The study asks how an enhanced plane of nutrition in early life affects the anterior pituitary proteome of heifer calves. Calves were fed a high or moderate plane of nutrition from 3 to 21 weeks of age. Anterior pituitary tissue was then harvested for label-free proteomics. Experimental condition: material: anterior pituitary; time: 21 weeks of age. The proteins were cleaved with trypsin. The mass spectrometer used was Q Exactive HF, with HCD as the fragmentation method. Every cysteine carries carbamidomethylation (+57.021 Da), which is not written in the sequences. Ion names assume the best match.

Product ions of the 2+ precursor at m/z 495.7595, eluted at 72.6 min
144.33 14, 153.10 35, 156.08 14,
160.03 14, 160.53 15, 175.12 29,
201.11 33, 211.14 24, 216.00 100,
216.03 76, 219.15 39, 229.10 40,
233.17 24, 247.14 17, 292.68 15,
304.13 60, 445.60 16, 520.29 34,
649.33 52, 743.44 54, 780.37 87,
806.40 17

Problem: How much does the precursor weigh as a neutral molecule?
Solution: The calculation (m/z − 1.00728) × 2 returns 989.504 Da.

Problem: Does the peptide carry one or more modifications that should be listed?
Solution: No, nothing to report.

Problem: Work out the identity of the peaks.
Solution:
m/z 175.12: y1+ +R
m/z 520.29: y4+ +MTI
m/z 649.33: y5+ +E
m/z 780.37: y6+ +M
m/z 211.14: b2+ +LP

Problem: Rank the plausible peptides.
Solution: LPMEMTIR
How sure: confident
Alternative assignments: nothing close

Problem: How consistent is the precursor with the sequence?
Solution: The mass error is +0.6 ppm, as the calculated m/z is 495.7592.